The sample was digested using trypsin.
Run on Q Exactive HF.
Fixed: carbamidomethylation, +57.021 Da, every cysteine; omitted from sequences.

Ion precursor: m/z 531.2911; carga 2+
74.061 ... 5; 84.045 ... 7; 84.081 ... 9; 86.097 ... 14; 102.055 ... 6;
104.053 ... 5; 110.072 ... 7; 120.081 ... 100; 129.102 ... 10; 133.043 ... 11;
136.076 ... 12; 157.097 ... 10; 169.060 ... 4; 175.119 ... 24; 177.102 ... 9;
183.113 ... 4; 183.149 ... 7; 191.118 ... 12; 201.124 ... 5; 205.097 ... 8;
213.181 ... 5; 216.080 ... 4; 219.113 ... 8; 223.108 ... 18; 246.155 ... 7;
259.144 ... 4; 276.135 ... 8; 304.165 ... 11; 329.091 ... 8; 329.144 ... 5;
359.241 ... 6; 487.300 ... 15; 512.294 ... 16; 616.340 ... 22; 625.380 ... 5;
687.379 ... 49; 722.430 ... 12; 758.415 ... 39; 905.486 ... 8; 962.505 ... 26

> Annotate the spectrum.
| m/z | ion |
|---|---|
| 175.119 | y1 +R |
| 246.155 | y2 +A |
| 359.241 | y3 +I |
| 487.300 | y4 +Q |
| 616.340 | y5 +E |
| 687.379 | y6 +A |
| 758.415 | y7 +A |
| 905.486 | y8 +F |
| 962.505 | y9 +G |
| 157.097 | b2 +VG |
| 304.165 | b3 +F |
| 129.102 | a2 |
| 177.102 | int GF-CO |
| 191.118 | int FA-CO |
| 205.097 | int GF |
| 219.113 | int FA |
| 276.135 | int GFA |
| 329.144 | int AEQ |
| 84.045 | immonium E-H2O |
| 86.097 | immonium L/I |
| 102.055 | immonium E |
| 120.081 | immonium F |

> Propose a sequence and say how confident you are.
{"VGFAAEQIAR": "99%"}

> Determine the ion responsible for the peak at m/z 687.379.
m/z 687.379 = y6; the last 6 residues (AEQIAR), charge 1+.

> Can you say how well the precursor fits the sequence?
The theoretical value, m/z 531.2905, yields a relative error of +1.0 ppm.

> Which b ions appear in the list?
b2 and b3.